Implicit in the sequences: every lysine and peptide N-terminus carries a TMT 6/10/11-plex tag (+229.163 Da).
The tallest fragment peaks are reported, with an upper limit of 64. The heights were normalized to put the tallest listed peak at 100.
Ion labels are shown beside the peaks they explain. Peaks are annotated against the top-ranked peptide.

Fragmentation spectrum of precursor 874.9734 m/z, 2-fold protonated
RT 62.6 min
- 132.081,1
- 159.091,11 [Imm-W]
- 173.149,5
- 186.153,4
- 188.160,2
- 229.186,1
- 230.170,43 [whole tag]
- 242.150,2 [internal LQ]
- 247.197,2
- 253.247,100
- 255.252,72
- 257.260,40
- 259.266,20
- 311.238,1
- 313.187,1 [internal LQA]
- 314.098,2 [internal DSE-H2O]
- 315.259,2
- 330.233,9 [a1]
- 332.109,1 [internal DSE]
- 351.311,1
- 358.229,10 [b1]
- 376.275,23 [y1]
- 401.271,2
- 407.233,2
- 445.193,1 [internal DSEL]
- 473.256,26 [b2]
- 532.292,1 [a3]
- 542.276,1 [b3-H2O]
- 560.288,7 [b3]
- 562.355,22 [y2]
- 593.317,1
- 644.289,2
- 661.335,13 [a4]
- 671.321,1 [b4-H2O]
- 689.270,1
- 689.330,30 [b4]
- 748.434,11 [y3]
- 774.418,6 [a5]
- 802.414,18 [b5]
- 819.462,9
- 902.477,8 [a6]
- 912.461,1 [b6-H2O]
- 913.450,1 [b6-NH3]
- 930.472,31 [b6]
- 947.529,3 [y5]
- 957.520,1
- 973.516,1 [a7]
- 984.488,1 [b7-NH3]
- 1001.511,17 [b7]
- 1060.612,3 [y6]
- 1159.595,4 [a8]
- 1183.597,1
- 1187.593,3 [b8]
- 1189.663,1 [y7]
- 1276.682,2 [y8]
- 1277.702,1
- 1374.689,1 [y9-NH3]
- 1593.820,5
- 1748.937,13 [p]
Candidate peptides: {"QDSELQAWWK": "near certain"}
Mods: only the fixed ones
Molecular formula: C75[13C]8H123N17[15N]2O22
Intensity explained: 55%
Backbone bonds with an ion: 9 of 9
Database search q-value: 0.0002
Observed mass: 1747.932 Da
Residues the ladder does not order: none

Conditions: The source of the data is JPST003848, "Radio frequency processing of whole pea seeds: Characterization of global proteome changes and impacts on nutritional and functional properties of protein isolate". This sample is of Lathyrus oleraceus subsp. oleraceus origin. Protease used: trypsin. These spectra were measured on Q Exactive.